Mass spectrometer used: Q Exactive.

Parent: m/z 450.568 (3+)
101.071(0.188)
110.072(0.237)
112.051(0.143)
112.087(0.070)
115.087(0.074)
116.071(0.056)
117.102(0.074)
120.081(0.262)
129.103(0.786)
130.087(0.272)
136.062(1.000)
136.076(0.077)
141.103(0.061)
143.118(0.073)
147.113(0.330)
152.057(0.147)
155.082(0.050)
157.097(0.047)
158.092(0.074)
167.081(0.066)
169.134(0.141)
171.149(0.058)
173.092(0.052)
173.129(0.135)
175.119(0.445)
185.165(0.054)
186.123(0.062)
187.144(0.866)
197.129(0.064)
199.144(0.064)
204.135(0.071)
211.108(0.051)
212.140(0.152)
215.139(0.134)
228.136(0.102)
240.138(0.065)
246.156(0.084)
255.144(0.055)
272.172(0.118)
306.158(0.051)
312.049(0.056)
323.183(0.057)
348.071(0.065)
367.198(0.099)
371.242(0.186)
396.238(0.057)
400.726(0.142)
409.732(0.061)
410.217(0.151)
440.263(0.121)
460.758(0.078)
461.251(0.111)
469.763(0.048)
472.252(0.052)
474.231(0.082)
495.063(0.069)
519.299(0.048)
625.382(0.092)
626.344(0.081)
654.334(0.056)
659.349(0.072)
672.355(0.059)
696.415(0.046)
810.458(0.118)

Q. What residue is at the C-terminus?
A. The residue is arginine (R).

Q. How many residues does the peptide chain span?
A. 12 residues.

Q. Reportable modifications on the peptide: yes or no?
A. Yes, namely phosphorylation on S9.

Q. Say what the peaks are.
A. a2+ = 187.14, y1+ = 175.12, immonium Q = 101.07, y3+ = 371.24, b2+ = 215.14, y4-H3PO4+ = 440.26, y8-H3PO4+ = 810.46, y6-H3PO4+ = 625.38, y1-NH3+ = 158.09, immonium R-NH3 = 112.09, b2-H2O+ = 197.13, y3++ = 186.12, y10-H3PO4++ = 519.30, y9-H3PO4++ = 469.76, y7-H3PO4+ = 696.42

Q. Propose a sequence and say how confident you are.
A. TLVQNAGKS(ph)PVR - almost certain, 99%

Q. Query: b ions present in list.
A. b2.

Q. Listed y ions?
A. y1 and y3.

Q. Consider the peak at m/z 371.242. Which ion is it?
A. The peak at m/z 371.242 is y3+: the last 3 residues (PVR), charge 1+.